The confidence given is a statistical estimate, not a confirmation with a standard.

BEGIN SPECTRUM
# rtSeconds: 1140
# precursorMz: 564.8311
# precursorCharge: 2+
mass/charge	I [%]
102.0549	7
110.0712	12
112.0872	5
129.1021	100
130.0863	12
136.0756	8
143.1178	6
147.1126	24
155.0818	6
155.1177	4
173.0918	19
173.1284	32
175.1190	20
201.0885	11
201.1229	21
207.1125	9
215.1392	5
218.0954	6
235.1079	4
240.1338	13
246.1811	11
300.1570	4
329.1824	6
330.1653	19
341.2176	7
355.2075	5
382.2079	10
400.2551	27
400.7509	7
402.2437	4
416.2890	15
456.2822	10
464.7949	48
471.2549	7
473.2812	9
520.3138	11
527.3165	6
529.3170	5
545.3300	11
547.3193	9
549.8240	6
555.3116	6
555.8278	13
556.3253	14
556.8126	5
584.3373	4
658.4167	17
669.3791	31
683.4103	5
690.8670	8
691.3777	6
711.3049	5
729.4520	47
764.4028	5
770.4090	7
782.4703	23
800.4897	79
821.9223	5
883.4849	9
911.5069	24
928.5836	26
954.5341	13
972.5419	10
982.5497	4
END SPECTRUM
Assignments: {"147.1126": "y1 +K", "246.1811": "y2 +V", "416.2890": "y4 +GL", "545.3300": "y5 +E", "658.4167": "y6 +L", "729.4520": "y7 +A", "800.4897": "y8 +A", "400.7509": "y8^2", "928.5836": "y9 +K", "464.7949": "y9^2", "529.3170": "y10^2 +E", "201.0885": "b2 +AE", "329.1824": "b3 +K", "471.2549": "b5 +AA", "584.3373": "b6 +L", "770.4090": "b8 +EG", "883.4849": "b9 +L", "982.5497": "b10 +V", "129.1021": "y1-H2O", "130.0863": "y1-NH3", "527.3165": "y5-H2O", "782.4703": "y8-H2O", "456.2822": "y9-NH3^2", "520.3138": "y10-H2O^2", "382.2079": "b4-H2O", "173.0918": "a2", "555.8278": "precursor-H2O^2", "556.3253": "precursor-NH3^2", "300.1570": "internal LEG", "102.0549": "Imm-E"}
Best candidate: AEKAALEGLVK [fairly confident]
Mods: none
Formula: C50H89N13O16
Calculated monoisotopic mass: 1127.6550 Da
Explained intensity: 61%
Bonds covered: 10 of 10
Protein match: Tetratricopeptide TPR_2 repeat protein (Amuc_0544, B2UP12)
Protein positions: 786-796
Species: Akkermansia muciniphila

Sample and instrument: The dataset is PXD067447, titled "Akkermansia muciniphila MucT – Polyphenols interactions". organism=Akkermansia muciniphila ATCC BAA-835. Sample conditions: strain: MucT (ATCC BAA-835); material: cells; medium: basal medium; treatment: vehicle control; time: 12 h. Digestion of the proteins employed trypsin. The peptide ions were fragmented by HCD; the mass spectrometer was Orbitrap Exploris 480.